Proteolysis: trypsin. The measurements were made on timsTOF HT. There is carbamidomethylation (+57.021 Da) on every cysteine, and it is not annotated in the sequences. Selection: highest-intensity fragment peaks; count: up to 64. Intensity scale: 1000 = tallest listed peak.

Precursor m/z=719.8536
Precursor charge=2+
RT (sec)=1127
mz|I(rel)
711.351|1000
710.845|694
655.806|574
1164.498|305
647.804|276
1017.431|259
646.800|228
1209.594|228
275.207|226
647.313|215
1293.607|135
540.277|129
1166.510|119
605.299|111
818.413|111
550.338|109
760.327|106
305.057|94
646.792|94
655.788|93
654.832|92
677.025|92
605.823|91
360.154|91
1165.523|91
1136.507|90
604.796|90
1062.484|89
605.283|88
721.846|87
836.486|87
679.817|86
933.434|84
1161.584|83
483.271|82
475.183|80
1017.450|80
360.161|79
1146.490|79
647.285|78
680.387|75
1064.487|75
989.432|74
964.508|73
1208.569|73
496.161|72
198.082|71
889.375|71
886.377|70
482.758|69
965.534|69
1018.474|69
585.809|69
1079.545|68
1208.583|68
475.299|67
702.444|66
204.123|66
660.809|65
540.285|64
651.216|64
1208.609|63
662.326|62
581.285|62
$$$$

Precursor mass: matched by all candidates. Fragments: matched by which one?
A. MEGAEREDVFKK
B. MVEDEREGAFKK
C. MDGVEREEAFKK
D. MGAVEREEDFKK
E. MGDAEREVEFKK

The answer is MVEDEREGAFKK, option B. Matching the b and y ions to the spectrum gives 4 for A, 15 for B, 4 for C, 4 for D and 4 for E.

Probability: 0.99
Fragment assignments: {"y2+": 275.21, "b3+": 360.16, "b4+": 475.18, "y4-H2O+": 475.30, "y8++": 482.76, "y9++": 540.28, "y5+": 550.34, "y10++": 604.80, "y10++ M+1": 605.30, "b11++": 646.80, "prec-H2O++": 710.85, "prec-H2O++ M+1": 711.35, "b6+": 760.33, "b7+": 889.38, "y8+": 964.51, "a9+": 989.43, "b9+": 1017.43, "y9+": 1079.55, "a10+": 1136.51, "b10-H2O+": 1146.49, "b10+": 1164.50, "y10+": 1208.58}